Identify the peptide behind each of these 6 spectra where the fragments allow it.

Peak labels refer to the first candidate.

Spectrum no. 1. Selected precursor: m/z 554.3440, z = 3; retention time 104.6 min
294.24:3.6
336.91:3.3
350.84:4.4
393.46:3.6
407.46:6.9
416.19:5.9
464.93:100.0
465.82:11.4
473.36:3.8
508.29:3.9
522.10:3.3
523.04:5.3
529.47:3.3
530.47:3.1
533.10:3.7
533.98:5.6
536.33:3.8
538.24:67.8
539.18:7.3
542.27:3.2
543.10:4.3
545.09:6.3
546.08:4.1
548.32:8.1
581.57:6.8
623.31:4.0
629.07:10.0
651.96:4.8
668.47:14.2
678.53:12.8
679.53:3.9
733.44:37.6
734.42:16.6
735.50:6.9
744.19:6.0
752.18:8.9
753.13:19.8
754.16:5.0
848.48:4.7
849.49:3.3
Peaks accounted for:
* 733.44 = y6
* 848.48 = y7 +N[Deamidated]
* 538.24 = y9++ +IL
* 464.93 = b4++
* 508.29 = b5++ +S
* 629.07 = b7++ +IQ
* 678.53 = b8++ +V
* 744.19 = b9++ +M
* 548.32 = p-H2O+++
* 734.42 = y6 13C
* 849.49 = y7 13C
Peptide call: [TMT6plex]-K[TMT6plex]ILN[Deamidated]SIQVMR [0.98]
Monoisotopic mass: 1660.0111 Da | Mass error: -0.6 ppm | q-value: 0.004 | Species: Homo sapiens | Precursor neutral mass: 1660.010 Da

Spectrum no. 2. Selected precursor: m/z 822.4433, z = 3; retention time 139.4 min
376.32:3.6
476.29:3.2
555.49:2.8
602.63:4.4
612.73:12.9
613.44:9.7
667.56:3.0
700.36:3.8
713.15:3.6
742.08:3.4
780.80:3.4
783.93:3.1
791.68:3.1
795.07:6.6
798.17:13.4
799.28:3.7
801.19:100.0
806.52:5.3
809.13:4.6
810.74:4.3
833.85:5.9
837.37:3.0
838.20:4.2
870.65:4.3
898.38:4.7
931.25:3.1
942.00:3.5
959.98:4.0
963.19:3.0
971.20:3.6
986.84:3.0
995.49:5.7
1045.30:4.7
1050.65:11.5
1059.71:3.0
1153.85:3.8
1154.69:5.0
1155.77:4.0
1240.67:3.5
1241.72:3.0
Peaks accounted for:
* 376.32 = y1 +K[TMT6plex]
* 870.65 = y5
* 1240.67 = y9
* 476.29 = b2 +[TMT6plex]-MD
* 713.15 = b8++
* 798.17 = b10++ +GI
* 1045.30 = b14++
* 612.73 = b6++ or y9-NH3++
* 1241.72 = y9 13C
Peptide call: [TMT6plex]-MDFK[TMT6plex]EDLSGIAEM[Oxidation]FK[TMT6plex] with an M+1 precursor [0.99]
Monoisotopic mass: 2463.2998 Da | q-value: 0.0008 | Species: Homo sapiens | Precursor neutral mass: 2464.308 Da (M+1 peak)

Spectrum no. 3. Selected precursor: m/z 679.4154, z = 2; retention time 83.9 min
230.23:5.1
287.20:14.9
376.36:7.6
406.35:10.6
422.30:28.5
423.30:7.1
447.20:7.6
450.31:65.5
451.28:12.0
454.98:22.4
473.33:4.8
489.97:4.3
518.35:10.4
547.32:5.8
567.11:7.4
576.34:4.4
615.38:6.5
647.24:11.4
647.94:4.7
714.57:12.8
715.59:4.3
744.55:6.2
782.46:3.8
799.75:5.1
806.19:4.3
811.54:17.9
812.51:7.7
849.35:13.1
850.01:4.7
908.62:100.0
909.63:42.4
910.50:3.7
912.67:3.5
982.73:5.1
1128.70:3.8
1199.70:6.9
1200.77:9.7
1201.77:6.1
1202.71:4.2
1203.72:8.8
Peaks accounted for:
* 376.36 = y1 +K[TMT6plex]
* 447.20 = y2 +A
* 518.35 = y3 +A
* 714.57 = y5 +PV
* 811.54 = y6 +P
* 406.35 = y6++
* 908.62 = y7 +P
* 454.98 = y7++
* 287.20 = b1 +[TMT6plex]-G
* 450.31 = b2 +Y
* 547.32 = b3 +P
* 982.73 = b8
* 422.30 = a2
* 451.28 = b2 13C
* 715.59 = y5 13C
* 909.63 = y7 13C
Peptide call: [TMT6plex]-GYPPPVAAK[TMT6plex] [0.99]
Monoisotopic mass: 1356.8171 Da | Mass error: -0.6 ppm | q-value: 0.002 | Species: Homo sapiens | Precursor neutral mass: 1356.816 Da

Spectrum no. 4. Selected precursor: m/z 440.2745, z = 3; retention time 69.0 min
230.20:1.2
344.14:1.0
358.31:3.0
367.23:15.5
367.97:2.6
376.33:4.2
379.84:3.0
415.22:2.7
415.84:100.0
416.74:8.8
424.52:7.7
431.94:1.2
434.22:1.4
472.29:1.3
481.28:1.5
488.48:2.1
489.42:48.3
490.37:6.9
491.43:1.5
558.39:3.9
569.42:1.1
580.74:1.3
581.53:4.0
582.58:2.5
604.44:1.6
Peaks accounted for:
* 376.33 = y1 +K[TMT6plex]
* 489.42 = y2 +I
* 367.23 = y4++ +EN[Deamidated]
* 415.84 = b5++
* 558.39 = a3
* 490.37 = y2 13C
Peptide call: [TMT6plex]-RTVEN[Deamidated]IK[TMT6plex] [0.98]
Monoisotopic mass: 1317.8022 Da | Mass error: -0.4 ppm | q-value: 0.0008 | Species: Homo sapiens | Precursor neutral mass: 1317.802 Da

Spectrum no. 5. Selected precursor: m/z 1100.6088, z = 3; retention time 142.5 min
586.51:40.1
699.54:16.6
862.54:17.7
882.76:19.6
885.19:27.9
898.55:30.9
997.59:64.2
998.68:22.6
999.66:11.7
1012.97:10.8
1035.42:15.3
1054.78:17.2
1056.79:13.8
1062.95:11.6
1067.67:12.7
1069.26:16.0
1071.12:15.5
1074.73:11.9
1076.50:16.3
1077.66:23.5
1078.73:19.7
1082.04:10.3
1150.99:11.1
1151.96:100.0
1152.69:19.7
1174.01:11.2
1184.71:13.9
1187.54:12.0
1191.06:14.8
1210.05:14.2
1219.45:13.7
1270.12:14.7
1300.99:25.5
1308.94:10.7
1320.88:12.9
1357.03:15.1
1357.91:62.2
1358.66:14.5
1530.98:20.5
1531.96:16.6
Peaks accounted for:
* 586.51 = y3 +PIK[TMT6plex]
* 699.54 = y4 +L
* 862.54 = y5 +Y
* 1077.66 = y7 +SQ
* 1151.96 = y18++
* 1270.12 = y20++ +HV
* 898.55 = b6
* 997.59 = b7 +V
* 885.19 = b14++
* 1357.91 = b22++
* 998.68 = b7 13C
* 1078.73 = y7 13C
Peptide call: [TMT6plex]-ISSLMHVPPSLFTEPN[Deamidated]EISQYLPIK[TMT6plex] [0.50]; or [TMT6plex]-ISSLMHVPPSLFTEPNEISQYLPIK[TMT6plex] with an M+1 precursor [0.30]; or [TMT6plex]-ISSLMHVPPSLFTEPNEISQ[Deamidated]YLPIK[TMT6plex] [0.10]
The extra dalton could be deamidation or an isotope peak.
Species: Homo sapiens | Precursor neutral mass: 3298.805 Da

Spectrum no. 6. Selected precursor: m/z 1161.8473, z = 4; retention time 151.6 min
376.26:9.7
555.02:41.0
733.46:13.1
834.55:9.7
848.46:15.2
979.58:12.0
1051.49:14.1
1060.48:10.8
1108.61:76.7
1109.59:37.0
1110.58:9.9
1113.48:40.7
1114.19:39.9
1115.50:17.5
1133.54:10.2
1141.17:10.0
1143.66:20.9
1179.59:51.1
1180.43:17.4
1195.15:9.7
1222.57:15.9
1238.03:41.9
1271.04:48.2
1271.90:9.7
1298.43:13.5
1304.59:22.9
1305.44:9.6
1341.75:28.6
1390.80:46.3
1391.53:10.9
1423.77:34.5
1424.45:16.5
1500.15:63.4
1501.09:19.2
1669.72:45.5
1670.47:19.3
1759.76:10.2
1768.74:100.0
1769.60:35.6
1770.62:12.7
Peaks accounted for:
* 376.26 = y1 +K[TMT6plex]
* 733.46 = y4 +EEV
* 834.55 = y5 +T
* 1500.15 = y24++
* 1669.72 = y27++ +PEL
* 1113.48 = y27+++
* 1768.74 = y29++ +PT
* 1222.57 = y30+++ +E
* 848.46 = b6
* 979.58 = b7 +M
* 1108.61 = b8 +E
* 555.02 = b8++
* 1143.66 = b19++
* 1195.15 = b30+++
* 1238.03 = b31+++ +Q
* 1271.04 = b32+++ +V
* 1304.59 = b33+++ +T
* 1390.80 = b35+++ +EE
* 1423.77 = b36+++ +V
* 1179.59 = y18++ or y29+++
* 1298.43 = b22-H2O++ or b33-H2O+++
* 1759.76 = y29-H2O++ or y29-NH3++
* 1109.59 = b8 13C
Peptide call: [TMT6plex]-HPAELAMEPTPELPAEVLMVEVENVVHEDFQVTEEVK[TMT6plex] with an M+1 precursor [0.85]
Monoisotopic mass: 4642.3592 Da | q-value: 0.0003 | Species: Homo sapiens | Precursor neutral mass: 4643.360 Da (M+1 peak)

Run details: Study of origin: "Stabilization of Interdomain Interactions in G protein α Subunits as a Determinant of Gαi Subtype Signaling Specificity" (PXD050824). The sample under study is from Homo sapiens. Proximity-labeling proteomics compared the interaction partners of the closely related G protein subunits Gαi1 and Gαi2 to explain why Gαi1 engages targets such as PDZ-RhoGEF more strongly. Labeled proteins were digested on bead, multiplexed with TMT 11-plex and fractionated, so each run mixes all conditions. Proteolysis was carried out with trypsin. Instrument: Orbitrap Fusion (fragmentation by CID). Low-resolution MS/MS; allow 0.5 m/z on fragment masses.